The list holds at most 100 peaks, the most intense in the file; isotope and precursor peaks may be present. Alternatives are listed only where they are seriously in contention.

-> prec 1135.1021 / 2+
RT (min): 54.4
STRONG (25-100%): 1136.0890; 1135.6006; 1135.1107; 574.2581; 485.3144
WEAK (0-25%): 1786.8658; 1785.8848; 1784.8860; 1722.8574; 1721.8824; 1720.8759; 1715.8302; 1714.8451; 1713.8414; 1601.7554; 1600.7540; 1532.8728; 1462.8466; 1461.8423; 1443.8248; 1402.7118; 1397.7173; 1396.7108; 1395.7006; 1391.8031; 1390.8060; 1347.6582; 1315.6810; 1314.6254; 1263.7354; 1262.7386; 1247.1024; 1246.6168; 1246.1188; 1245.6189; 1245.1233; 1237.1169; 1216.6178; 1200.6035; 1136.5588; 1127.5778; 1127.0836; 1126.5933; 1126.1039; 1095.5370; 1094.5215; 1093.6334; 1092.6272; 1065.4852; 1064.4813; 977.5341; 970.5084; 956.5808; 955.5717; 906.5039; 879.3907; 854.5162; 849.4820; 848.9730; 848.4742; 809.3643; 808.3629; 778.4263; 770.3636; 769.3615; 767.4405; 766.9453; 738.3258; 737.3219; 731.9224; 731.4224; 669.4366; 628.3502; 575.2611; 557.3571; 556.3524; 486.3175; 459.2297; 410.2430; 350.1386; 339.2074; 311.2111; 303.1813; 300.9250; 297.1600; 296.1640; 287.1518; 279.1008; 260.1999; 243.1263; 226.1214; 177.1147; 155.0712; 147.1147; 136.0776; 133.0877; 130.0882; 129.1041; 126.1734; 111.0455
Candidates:
* (-17.03)-QLAYDYAAQGLHTNAIAPGAIK - 99%
PTMs: cyclisation to pyroglutamate on the N-terminus
Molecular formula: C103H157N27O31
Theoretical neutral mass: 2268.1539 Da
Precursor mass error: +15.8 ppm
Matched intensity: 51%
Backbone bonds with an ion: 16 of 21
Residues the ladder does not order: Q1-A3, N14-A15, P18-A20
Fragment assignments: y(1) = 147.1147, y(2) = 260.1999, y(5) = 485.3144, y(6) = 556.3524, y(7) = 669.4366, y(9) = 854.5162, y(10) = 955.5717, y(11) = 1092.6272, y(13) = 1262.7386, y(14) = 1390.8060, y(15) = 1461.8423, y(15)++ = 731.4224, y(16) = 1532.8728, y(16)++ = 766.9453, y(17)++ = 848.4742, b(3) = 296.1640, b(4) = 459.2297, b(5) = 574.2581, b(6) = 737.3219, b(7) = 808.3629, b(8) = 879.3907, b(10) = 1064.4813, b(12) = 1314.6254, b(15) = 1600.7540, b(16) = 1713.8414, b(17) = 1784.8860, y(1)-H2O = 129.1041, y(1)-NH3 = 130.0882, y(15)-H2O = 1443.8248, parent-H2O++ = 1126.1039, parent-NH3++ = 1126.5933, APG internal = 226.1214, YD internal = 279.1008, APGA internal = 297.1600, IAPG internal = 339.2074, AYD internal = 350.1386, imm Y = 136.0776, y(5) iso1 = 486.3175, y(6) iso1 = 557.3571, b(5) iso1 = 575.2611, y(15)++ iso1 = 731.9224, b(6) iso1 = 738.3258, y(16)++ iso1 = 767.4405, b(7) iso1 = 809.3643, y(17)++ iso1 = 848.9730, y(17)++ iso2 = 849.4820, y(10) iso1 = 956.5808, b(10) iso1 = 1065.4852, y(11) iso1 = 1093.6334, y(13) iso1 = 1263.7354, y(14) iso1 = 1391.8031, y(15) iso1 = 1462.8466, b(15) iso1 = 1601.7554, b(16) iso1 = 1714.8451, b(17) iso1 = 1785.8848

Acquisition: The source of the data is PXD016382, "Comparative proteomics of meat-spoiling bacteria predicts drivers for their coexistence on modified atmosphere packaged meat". Cells lysed in 8 M urea by bead beating, reduced (DTT), alkylated (chloroacetamide), trypsin digested, desalted; nanoLC C18 50 min gradient on Q Exactive HF-X, DDA, HCD, positive mode, label-free quantification. The sample: material: bacterial cells; medium: meat simulation medium; time: exponential growth phase. Digested with trypsin. How were the spectra acquired? On Q Exactive HF-X, using HCD.